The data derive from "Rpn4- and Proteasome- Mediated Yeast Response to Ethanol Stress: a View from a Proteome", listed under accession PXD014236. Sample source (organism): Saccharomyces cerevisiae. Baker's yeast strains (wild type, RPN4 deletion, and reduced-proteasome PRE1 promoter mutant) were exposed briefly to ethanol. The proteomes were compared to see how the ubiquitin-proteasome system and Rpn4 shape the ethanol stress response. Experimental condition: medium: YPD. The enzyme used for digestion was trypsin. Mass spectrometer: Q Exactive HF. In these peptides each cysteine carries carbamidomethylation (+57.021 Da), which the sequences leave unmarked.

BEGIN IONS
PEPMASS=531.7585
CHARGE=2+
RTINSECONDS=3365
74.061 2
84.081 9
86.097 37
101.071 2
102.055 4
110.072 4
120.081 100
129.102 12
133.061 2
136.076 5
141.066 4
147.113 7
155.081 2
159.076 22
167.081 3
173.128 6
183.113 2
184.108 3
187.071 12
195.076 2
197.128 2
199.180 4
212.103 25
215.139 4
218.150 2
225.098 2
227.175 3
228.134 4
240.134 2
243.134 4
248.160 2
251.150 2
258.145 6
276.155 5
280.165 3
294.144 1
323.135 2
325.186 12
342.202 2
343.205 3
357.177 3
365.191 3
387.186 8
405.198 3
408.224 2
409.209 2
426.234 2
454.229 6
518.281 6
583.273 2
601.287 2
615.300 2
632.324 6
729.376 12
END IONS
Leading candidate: DAFPNLEEK (0.99)
Elemental formula: C47H71N11O17 | Calculated monoisotopic mass: 1061.5029 Da | Explained intensity: 81% | Backbone bonds with an ion: 7 of 8 | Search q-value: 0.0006 | Organism: Saccharomyces cerevisiae | Residues whose order the peaks leave open: D1-A2
Fragment annotation: imm K-NH3 (84.081) | imm L/I (86.097) | imm E (102.055) | imm F (120.081) | y1-H2O+ (129.102) | y1+ (147.113) | a2+ (159.076) | internal-PN-CO (184.108) | b2+ (187.071) | internal-PN (212.103) | internal-LE-CO (215.139) | internal-NL (228.134) | internal-LE (243.134) | y2-H2O+ (258.145) | y2+ (276.155) | internal-PNL (325.186) | internal-NLE (357.177) | y6++ (365.191) | y3-H2O+ (387.186) | y3+ (405.198) | internal-PNLE (454.229) | y4+ (518.281) | internal-PNLEE (583.273) | y5-NH3+ (615.300) | y5+ (632.324) | y6+ (729.376)